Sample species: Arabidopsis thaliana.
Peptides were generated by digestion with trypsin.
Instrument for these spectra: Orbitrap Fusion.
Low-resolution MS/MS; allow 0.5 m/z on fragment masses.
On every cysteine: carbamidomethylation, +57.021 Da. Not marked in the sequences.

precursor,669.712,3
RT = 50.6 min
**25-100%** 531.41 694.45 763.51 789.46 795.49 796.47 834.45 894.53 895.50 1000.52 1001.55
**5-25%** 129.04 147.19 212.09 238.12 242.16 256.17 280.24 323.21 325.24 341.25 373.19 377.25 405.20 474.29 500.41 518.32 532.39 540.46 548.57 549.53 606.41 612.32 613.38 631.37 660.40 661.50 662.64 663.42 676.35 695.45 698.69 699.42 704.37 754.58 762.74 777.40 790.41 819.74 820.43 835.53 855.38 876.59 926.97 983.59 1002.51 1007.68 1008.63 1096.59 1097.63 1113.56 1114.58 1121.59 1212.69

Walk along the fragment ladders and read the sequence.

In neutral form, the 3+ precursor at m/z 669.712 has a mass of 2006.114 Da.

We read the y series from the C-terminus, starting from water plus a proton (19.018):
y1 147.19: +128.17 = K/Q
y3 373.19: +226.00 = maybe E + P, or L/I + L/I; order not shown
y4 474.29: +101.10 = T
y5 531.41: +57.12 = G
y6 694.45: +163.04 = Y
y7 795.49: +101.04 = T
y8 894.53: +99.04 = V
y9 1007.68: +113.15 = L/I
y10 1121.59: +113.91 = N
From the end of the y ladder to the whole peptide (MH+): 885.53 = residues not identified by this step

b-ion ladder, read starting at the N-terminus, from a single proton (1.007):
b(n) 341.25: +340.24 = residues not identified by this step
b(n) 660.40: +319.15 = maybe R + Y; order not shown
b(n) 789.46: +129.06 = E
b(n) 1000.52: +211.06 = maybe N + P; order not shown
b(n) 1113.56: +113.04 = L/I
b(n) 1212.69: +99.13 = V

Given the precursor mass, the b ion at 789.46 and the y ion at 1121.59 break bonds that are 97.08 apart: P

Together the steps give [340.24][319.15]EPNLVTYGT[226.00](K/Q), with each open stretch written as its mass. Any L could be I.

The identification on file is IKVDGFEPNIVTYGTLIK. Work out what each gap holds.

340.24: IKV, 340.247 by calculation
319.15: DGF, 319.117 by calculation
226.00: LI, 226.168 by calculation
Its calculated mass is 2006.109 Da, and the precursor gives 2006.114.

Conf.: 99%
Ion assignments:
129.04: y1-H2O
147.19: y1
323.21: b3-H2O
341.25: b3
373.19: y3
474.29: y4
531.41: y5
532.39: y5 M+1
548.57: b10-H2O 2+
660.40: b6
661.50: b6 M+1
676.35: y6-H2O
694.45: y6
695.45: y6 M+1
777.40: y7-H2O
789.46: b7
790.41: b7 M+1
795.49: y7
796.47: y7 M+1
876.59: y8-H2O
894.53: y8
895.50: y8 M+1
983.59: b9-NH3
1000.52: b9
1001.55: b9 M+1
1007.68: y9
1008.63: y9 M+1
1096.59: b10-NH3
1097.63: b10-NH3 M+1
1113.56: b10
1114.58: b10 M+1
1121.59: y10
1212.69: b11